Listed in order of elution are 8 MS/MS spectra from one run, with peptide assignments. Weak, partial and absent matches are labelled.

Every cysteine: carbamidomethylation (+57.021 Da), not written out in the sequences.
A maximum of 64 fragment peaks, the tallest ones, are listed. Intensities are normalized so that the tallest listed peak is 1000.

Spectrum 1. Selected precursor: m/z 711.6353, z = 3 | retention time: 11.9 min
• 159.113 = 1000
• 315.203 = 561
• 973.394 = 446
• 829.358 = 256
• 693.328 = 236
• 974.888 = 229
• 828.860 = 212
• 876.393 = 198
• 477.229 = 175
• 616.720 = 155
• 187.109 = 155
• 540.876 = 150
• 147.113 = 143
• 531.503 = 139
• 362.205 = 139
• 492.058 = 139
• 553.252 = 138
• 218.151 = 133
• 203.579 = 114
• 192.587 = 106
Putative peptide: SVCETCDDRHEGFSHPAK selected as M+1 - 0.90
Matched intensity: 60%
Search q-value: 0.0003
Order not shown by the fragments: S1-V2, C3-E4, T5-H15
Interpreted peaks: {"159.11": "a2", "315.20": "y3", "973.39": "y16++", "829.36": "y14++ iso1", "828.86": "y14++", "187.11": "b2", "147.11": "y1", "218.15": "y2"}

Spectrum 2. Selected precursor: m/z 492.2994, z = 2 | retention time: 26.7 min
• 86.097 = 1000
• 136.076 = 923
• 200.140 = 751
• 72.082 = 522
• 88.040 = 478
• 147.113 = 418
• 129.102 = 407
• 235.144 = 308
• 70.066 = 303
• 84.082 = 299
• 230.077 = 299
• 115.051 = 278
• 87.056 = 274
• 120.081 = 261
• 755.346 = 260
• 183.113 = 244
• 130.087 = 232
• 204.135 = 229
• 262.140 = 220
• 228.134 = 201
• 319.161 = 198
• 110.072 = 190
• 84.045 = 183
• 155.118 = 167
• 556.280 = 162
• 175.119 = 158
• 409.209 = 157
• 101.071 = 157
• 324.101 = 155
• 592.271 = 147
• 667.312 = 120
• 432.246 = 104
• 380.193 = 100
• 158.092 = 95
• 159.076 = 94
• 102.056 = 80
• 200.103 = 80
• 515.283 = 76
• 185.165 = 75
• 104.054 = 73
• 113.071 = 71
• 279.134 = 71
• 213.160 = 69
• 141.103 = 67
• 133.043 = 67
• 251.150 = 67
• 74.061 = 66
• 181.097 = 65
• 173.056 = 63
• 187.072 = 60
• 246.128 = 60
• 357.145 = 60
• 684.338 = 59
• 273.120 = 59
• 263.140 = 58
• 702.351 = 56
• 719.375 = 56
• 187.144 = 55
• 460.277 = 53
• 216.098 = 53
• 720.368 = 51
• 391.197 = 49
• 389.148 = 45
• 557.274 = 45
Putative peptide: AGVLKPEAAK - 0.30
Interpreted peaks: {"86.10": "immonium L/I", "200.14": "a3", "72.08": "immonium V", "147.11": "y1", "129.10": "y1-H2O", "70.07": "immonium P", "84.08": "immonium K-NH3", "130.09": "y1-NH3", "228.13": "b3", "84.05": "immonium E-H2O", "101.07": "a2", "102.06": "immonium E", "515.28": "y5"}

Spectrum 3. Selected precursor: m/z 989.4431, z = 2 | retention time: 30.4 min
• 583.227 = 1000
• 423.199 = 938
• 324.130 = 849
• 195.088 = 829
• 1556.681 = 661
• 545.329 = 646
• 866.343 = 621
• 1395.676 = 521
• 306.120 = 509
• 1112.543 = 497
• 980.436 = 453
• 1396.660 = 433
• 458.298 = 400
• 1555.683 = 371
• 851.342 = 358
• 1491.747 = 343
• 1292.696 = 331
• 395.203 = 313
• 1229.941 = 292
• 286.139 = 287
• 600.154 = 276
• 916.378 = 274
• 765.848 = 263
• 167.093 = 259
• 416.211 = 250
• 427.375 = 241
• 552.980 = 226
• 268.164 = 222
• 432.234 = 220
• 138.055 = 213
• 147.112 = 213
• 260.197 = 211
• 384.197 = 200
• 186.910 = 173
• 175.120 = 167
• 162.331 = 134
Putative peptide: HGEVCPADWHEDSPTIK - 0.99
Mass error: +1.5 ppm
Matched intensity: 66%
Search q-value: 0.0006
Order not shown by the fragments: H1-G2, P6-D8, W9-D12, P14-T15
Interpreted peaks: {"583.23": "b5", "423.20": "b4", "324.13": "b3", "195.09": "b2", "1556.68": "y13 iso1", "545.33": "y5", "866.34": "b8", "306.12": "b3-H2O", "1112.54": "y9", "980.44": "parent-H2O++", "458.30": "y4", "1555.68": "y13", "395.20": "a4", "286.14": "int(GEV)", "916.38": "b16++", "167.09": "a2", "147.11": "y1", "260.20": "y2"}

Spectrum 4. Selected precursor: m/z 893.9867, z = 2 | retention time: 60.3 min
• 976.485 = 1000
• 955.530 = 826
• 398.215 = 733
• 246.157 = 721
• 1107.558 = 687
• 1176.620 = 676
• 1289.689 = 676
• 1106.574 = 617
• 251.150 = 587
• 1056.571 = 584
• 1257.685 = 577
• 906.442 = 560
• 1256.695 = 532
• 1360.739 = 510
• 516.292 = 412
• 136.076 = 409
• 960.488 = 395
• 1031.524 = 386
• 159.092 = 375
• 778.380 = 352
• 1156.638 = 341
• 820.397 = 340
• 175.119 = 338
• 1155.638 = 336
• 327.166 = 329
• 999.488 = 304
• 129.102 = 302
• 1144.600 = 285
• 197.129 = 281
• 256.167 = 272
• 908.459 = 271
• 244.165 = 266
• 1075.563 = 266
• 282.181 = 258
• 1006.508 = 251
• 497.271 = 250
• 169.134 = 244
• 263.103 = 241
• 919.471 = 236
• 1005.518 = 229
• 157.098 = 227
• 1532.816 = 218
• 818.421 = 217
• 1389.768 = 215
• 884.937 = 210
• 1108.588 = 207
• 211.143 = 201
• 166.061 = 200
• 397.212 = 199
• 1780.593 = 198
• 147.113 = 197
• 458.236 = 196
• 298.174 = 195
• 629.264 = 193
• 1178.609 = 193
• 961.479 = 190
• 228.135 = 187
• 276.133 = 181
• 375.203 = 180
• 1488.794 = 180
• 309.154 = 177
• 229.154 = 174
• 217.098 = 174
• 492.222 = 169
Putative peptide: VPTQALTVGVQTVMDAR selected as M+1 - 0.99
Matched intensity: 31%
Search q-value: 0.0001
Order not shown by the fragments: V1-P2, Q11-V13, M14-D15
Interpreted peaks: {"976.49": "y9", "246.16": "y2", "1176.62": "y11", "1289.69": "y12", "1360.74": "y13", "820.40": "y7", "175.12": "y1", "327.17": "int(PTQ)", "197.13": "b2", "256.17": "int(VGV)", "1075.56": "y10", "497.27": "b5", "169.13": "a2", "919.47": "y8", "298.17": "b3", "1488.79": "y14", "309.15": "int(PTQ-H2O)", "492.22": "y4"}

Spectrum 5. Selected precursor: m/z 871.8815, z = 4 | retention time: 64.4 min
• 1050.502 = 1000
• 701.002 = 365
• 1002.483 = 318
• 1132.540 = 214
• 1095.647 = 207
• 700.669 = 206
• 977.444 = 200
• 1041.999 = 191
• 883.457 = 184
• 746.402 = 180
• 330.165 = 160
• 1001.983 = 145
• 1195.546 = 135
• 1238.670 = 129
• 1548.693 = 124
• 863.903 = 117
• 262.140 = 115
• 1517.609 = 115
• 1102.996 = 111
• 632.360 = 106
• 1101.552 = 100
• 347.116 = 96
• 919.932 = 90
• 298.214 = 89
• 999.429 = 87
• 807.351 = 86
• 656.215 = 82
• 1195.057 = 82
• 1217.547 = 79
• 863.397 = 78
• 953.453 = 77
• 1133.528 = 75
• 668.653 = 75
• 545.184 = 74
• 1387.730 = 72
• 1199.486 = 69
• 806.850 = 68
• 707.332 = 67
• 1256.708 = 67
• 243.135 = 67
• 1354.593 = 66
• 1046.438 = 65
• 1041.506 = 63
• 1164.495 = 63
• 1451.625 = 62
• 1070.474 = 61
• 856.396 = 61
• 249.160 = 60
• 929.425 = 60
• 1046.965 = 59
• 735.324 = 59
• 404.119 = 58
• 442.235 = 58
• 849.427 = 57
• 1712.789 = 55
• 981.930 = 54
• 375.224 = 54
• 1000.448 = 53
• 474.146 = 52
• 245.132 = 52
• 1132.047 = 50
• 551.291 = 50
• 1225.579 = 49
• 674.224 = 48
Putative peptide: SLEADDN[+0.9840]ECWYPPGHGNFYEAFHNSGLLDK selected as M+1 - 0.50 or SLEADDNECWYPPGHGNFYEAFHNSGLLDK selected as M+2 - 0.40
Interpreted peaks for the leading candidate: {"1050.50": "y19++", "701.00": "y19+++ iso1", "1002.48": "y18++ iso1", "1132.54": "y20++ iso1", "700.67": "y19+++", "1042.00": "y19-NH3++", "883.46": "y8", "746.40": "y7", "330.17": "b3", "1001.98": "y18++", "262.14": "y2", "632.36": "y6", "1101.55": "y10", "953.45": "y17++", "1041.51": "y19-H2O++", "856.40": "y15++", "442.24": "y8++", "375.22": "y3", "1132.05": "y20++", "551.29": "y10++"}

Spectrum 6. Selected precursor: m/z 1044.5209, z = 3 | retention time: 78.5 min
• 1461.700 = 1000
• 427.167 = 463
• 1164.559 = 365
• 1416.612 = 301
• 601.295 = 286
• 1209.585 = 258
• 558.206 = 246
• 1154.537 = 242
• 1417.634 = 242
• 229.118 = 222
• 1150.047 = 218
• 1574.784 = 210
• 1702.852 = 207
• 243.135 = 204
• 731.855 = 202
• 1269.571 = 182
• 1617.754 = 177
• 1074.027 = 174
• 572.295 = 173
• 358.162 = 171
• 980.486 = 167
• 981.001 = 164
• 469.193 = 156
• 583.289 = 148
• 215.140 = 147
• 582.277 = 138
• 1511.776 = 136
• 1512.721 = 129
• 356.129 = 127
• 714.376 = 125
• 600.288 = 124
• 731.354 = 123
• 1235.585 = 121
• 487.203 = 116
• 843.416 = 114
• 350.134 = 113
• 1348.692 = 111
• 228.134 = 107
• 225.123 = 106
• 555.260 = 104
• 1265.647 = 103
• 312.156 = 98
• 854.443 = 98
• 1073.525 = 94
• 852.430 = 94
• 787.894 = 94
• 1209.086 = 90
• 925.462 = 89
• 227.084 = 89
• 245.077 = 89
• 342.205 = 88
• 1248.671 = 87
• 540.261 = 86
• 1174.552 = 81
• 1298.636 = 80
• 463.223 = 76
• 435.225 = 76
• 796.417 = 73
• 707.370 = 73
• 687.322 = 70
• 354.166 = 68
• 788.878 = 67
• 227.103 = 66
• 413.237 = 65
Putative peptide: ELEDLLAAEWGTVQLPEAPSHELPEAER selected as M+2 - 0.95
Matched intensity: 59%
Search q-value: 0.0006
Order not shown by the fragments: E1-L2, E3-D4, A7-E9, W10-V13, P16-E17, P19-S20, P24-R28
Interpreted peaks: {"1461.70": "y13", "1164.56": "y10", "601.30": "y5", "1209.59": "b11-H2O", "229.12": "int(DL)", "1574.78": "y14", "1702.85": "y15", "243.14": "b2", "731.86": "y13++ iso1", "1074.03": "y19++ iso1", "572.30": "a5", "358.16": "int(LED)", "980.49": "y8", "469.19": "b4-H2O", "583.29": "y5-H2O", "215.14": "a2", "582.28": "b5-H2O", "714.38": "y6", "600.29": "b5", "731.35": "y13++", "1235.59": "y11", "487.20": "b4", "843.42": "y7", "228.13": "int(VQ)", "225.12": "b2-H2O", "1265.65": "y23++", "1073.53": "y19++", "787.89": "y14++", "1209.09": "y22++", "245.08": "int(ED)", "342.21": "int(DLL)", "354.17": "b3-H2O", "227.10": "int(PE)", "413.24": "int(DLLA)"}

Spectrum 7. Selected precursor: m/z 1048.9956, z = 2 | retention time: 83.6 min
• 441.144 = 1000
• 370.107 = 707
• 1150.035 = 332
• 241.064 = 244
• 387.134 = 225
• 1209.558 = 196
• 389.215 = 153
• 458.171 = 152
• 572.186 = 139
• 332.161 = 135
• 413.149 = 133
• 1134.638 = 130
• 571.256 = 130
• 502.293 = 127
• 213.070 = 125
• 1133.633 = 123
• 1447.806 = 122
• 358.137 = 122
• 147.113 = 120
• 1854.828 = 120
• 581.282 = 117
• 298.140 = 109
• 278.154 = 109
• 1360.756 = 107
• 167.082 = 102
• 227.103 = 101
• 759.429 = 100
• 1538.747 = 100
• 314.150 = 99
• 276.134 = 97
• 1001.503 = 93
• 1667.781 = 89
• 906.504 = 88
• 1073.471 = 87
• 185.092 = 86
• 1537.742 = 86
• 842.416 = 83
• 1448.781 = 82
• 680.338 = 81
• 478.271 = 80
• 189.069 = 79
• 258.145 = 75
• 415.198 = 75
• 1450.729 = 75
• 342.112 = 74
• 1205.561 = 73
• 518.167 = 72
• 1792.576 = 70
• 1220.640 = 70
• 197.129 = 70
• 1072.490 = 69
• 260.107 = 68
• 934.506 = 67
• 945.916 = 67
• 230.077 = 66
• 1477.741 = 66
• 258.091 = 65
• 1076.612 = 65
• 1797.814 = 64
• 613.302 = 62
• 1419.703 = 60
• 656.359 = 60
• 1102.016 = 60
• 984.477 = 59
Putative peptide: DNQCMSGGLGGLFSGLLGGQK selected as M+1 - 0.90
Matched intensity: 18%
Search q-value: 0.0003
Order not shown by the fragments: D1-N2, G7-L9, G11-L12, S14-L16, G18-Q20
Interpreted peaks: {"389.22": "y4", "1134.64": "y12 iso1", "502.29": "y5", "1133.63": "y12", "1447.81": "y16", "358.14": "b3", "147.11": "y1", "1360.76": "y15", "759.43": "y8", "906.50": "y9", "258.15": "y2-NH3", "518.17": "b4", "230.08": "b2", "1076.61": "y11"}

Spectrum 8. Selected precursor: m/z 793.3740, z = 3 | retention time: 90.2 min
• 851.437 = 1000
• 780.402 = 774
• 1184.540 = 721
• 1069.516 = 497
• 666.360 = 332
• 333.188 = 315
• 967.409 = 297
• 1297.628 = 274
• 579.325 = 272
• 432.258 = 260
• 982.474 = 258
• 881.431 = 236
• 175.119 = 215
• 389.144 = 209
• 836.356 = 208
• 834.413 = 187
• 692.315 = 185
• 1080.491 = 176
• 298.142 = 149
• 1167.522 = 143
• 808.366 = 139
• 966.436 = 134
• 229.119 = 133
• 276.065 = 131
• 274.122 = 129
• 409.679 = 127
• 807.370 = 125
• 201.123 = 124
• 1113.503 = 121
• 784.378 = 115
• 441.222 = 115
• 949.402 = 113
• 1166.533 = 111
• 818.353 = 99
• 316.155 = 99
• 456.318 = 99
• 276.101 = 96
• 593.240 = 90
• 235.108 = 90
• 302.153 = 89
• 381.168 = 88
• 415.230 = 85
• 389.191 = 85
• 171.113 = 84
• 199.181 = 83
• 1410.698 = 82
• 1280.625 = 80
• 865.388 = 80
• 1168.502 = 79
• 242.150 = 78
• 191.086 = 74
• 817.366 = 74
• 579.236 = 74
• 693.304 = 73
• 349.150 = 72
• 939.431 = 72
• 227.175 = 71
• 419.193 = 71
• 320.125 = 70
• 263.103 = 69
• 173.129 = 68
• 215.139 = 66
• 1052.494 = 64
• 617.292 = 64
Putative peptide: LCDFGVSGMLIDSMANSFVGTR selected as M+1 - 0.99
Matched intensity: 78%
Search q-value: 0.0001
Order not shown by the fragments: L1-C2, F4-G5, S7-G8, G20-T21
Interpreted peaks: {"851.44": "y8", "780.40": "y7", "1184.54": "y11", "1069.52": "y10", "666.36": "y6", "333.19": "y3", "967.41": "b9", "1297.63": "y12", "579.33": "y5", "432.26": "y4", "982.47": "y9", "175.12": "y1", "389.14": "b3", "836.36": "b8", "834.41": "y8-NH3", "692.32": "b6", "1080.49": "b10", "1167.52": "y11-NH3", "808.37": "a8", "229.12": "int(ID)", "276.07": "int(CD)", "274.12": "b2", "201.12": "int(ID-CO)", "949.40": "b9-H2O", "1166.53": "y11-H2O", "818.35": "b8-H2O", "316.16": "y3-NH3", "276.10": "int(SGM)", "593.24": "b5", "235.11": "int(SF)", "302.15": "int(GML)", "415.23": "y4-NH3", "199.18": "int(LI-CO)", "1410.70": "y13", "349.15": "int(NSF)", "227.18": "int(LI)", "419.19": "int(DFGV)", "320.13": "int(DFG)", "263.10": "int(DF)", "1052.49": "y20++"}

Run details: Protease for the digest: trypsin. The technique used to fragment the peptides was HCD.